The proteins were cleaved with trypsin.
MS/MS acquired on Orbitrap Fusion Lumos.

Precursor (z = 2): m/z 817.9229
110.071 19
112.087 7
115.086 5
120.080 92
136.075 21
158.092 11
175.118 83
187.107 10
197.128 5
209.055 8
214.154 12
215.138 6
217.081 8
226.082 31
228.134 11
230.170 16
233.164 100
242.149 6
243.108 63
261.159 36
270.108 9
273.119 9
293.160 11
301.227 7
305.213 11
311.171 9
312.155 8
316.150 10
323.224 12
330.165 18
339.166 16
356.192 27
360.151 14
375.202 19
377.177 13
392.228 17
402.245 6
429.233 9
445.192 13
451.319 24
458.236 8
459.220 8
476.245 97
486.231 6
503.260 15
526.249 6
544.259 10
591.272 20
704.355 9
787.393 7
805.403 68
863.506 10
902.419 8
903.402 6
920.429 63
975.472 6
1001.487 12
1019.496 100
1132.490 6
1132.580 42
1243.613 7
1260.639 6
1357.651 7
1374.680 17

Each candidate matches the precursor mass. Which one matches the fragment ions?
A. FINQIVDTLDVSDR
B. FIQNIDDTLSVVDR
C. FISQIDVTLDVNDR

It is A, FINQIVDTLDVSDR.

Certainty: confident
Peak identities: {"imm(R-NH3)": 112.087, "imm(F)": 120.080, "y1-NH3": 158.092, "y1": 175.118, "internal VS": 187.107, "internal TL-H2O": 197.128, "internal QI-CO": 214.154, "internal TL": 215.138, "internal DT": 217.081, "internal IN": 228.134, "a2": 233.164, "internal QI": 242.149, "internal NQ": 243.108, "b2": 261.159, "y2-NH3": 273.119, "internal DTL-H2O": 312.155, "internal VDT": 316.150, "internal DTL": 330.165, "internal INQ": 356.192, "y3-NH3": 360.151, "b3": 375.202, "y3": 377.177, "internal IVDT": 429.233, "internal DTLD": 445.192, "y4-H2O": 458.236, "y4-NH3": 459.220, "y4": 476.245, "b4-NH3": 486.231, "b4": 503.260, "y5": 591.272, "y6": 704.355, "y7-H2O": 787.393, "y7": 805.403, "y8-H2O": 902.419, "y8-NH3": 903.402, "y8": 920.429, "y9-H2O": 1001.487, "y9": 1019.496, "y10": 1132.580, "y11-NH3": 1243.613, "y11": 1260.639, "y12-NH3": 1357.651, "y12": 1374.680}